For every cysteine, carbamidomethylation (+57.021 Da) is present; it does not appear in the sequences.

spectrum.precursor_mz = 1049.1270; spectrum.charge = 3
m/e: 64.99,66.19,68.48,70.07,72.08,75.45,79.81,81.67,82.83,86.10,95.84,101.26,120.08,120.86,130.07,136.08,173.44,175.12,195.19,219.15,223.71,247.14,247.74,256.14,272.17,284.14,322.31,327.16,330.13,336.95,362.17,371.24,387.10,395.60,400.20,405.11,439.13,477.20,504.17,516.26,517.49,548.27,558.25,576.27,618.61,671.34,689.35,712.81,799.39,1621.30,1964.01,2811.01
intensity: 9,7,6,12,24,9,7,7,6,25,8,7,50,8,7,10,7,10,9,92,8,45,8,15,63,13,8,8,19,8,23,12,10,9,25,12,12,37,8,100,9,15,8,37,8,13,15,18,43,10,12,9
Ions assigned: Imm-P (70.07), Imm-V (72.08), Imm-L/I (86.10), Imm-F (120.08), Imm-Y (136.08), y1 (175.12), a2 (219.15), b2 (247.14), internal PW-CO (256.14), y2 (272.17), internal PW (284.14), internal VDD (330.13), b3 (362.17), internal ECD-H2O (387.10), y6++ (400.20), internal ECD (405.11), internal CDY (439.13), b4 (477.20), internal VECD (504.17), y4 (516.26), a5 (548.27), b5-H2O (558.25), b5 (576.27), b6-H2O (671.34), b6 (689.35), y6 (799.39)
Candidate peptides: {"FVDDVLMNGEGM(+15.99)KDIVECDYPWPM(+15.99)PR": "60%", "FVDDVLM(+15.99)NGEGMKDIVECDYPWPM(+15.99)PR": "30%"}
Localization is not certain.
Source protein: Glucose-methanol-choline oxidoreductase (CNAG_05258, J9VS38)

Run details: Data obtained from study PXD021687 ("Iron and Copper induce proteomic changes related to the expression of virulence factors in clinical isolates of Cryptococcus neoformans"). Sample species: Cryptococcus neoformans VNI. The study asks how combined iron and copper exposure changes the cytoplasmic proteome of two clinical isolates of Cryptococcus neoformans var. grubii VNI with high and low pathogenicity. Each isolate was grown in minimal medium with or without 50 µM iron plus 500 µM copper, in four biological replicates, and the conditions were compared by label-free quantitative proteomics. Digested with trypsin. For these measurements the instrument was Q Exactive HF.